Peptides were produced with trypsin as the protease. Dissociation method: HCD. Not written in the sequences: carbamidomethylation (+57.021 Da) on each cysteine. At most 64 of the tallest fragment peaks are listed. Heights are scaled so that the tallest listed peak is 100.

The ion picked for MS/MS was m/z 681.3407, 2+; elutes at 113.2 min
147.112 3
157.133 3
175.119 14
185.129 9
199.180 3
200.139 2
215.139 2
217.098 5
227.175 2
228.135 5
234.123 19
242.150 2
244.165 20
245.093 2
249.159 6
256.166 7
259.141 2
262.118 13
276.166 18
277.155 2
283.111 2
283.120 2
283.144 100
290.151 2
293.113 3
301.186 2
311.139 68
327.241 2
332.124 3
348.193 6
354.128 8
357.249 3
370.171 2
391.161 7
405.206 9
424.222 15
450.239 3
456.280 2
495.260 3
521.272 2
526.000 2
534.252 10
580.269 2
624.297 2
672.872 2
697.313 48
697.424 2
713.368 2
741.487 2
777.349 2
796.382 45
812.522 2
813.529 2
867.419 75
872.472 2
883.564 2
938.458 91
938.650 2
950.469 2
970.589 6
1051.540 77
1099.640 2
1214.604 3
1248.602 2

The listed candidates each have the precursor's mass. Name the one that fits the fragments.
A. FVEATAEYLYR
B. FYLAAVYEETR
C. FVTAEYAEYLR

B. The matched b and y ions number 2 for A, 13 for B and 3 for C.

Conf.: 99%
Fragment matches: [(175.12, "y1"), (276.17, "y2"), (405.21, "y3"), (534.25, "y4"), (697.31, "y5"), (796.38, "y6"), (867.42, "y7"), (938.46, "y8"), (1051.54, "y9"), (1214.60, "y10"), (311.14, "b2"), (424.22, "b3"), (495.26, "b4"), (259.14, "y2-NH3"), (283.14, "a2"), (157.13, "internal-LA-CO"), (185.13, "internal-LA"), (242.15, "internal-AAV"), (249.16, "internal-YL-CO"), (256.17, "internal-LAA"), (277.16, "internal-YL"), (293.11, "internal-YE"), (348.19, "internal-YLA")]